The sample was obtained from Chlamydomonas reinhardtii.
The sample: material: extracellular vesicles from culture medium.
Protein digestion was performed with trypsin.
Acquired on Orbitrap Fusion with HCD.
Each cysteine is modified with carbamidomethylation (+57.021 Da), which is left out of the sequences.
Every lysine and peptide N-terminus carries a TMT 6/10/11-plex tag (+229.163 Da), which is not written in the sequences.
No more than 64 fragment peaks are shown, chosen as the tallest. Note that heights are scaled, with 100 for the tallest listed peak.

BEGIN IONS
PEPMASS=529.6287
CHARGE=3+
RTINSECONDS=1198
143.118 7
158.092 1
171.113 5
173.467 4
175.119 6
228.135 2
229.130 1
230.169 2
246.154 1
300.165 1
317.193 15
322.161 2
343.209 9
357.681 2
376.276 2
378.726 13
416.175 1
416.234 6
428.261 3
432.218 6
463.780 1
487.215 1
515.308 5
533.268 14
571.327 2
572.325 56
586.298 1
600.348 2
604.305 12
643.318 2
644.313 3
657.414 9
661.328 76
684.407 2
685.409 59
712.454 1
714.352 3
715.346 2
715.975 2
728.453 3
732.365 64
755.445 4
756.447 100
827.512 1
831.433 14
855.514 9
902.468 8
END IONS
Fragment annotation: 175.12 is y1 +R, 246.15 is y2 +A, 317.19 is y3 +A, 432.22 is y4 +D, 533.27 is y5 +T, 604.31 is y6 +A, 661.33 is y7 +G, 732.37 is y8 +A, 831.43 is y9 +V, 902.47 is y10 +A, 416.23 is b2 +AD, 515.31 is b3 +V, 572.33 is b4 +G, 685.41 is b5 +I, 756.45 is b6 +A, 855.51 is b7 +V, 158.09 is y1-NH3, 229.13 is y2-NH3, 300.17 is y3-NH3, 586.30 is y6-H2O, 643.32 is y7-H2O, 322.16 is y7-H2O^2, 714.35 is y8-H2O, 357.68 is y8-H2O^2, 657.41 is a5, 728.45 is a6, 143.12 is internal-GI-CO, 171.11 is internal-GI, 228.14 is internal-VAG, 230.17 is whole tag
Peptide candidates:
1. ADVGIAVAGATDAAR 99%
Modified residues: only the fixed ones
Elemental formula: C64[13C]4H116N19[15N]O23
Monoisotopic mass: 1585.8627 Da
Mass error: +1.0 ppm
Bonds covered: 13 of 14
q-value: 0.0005
Protein's organism: Chlamydomonas reinhardtii
Neutral mass: 1585.864 Da
Residues whose order the peaks leave open: A1-D2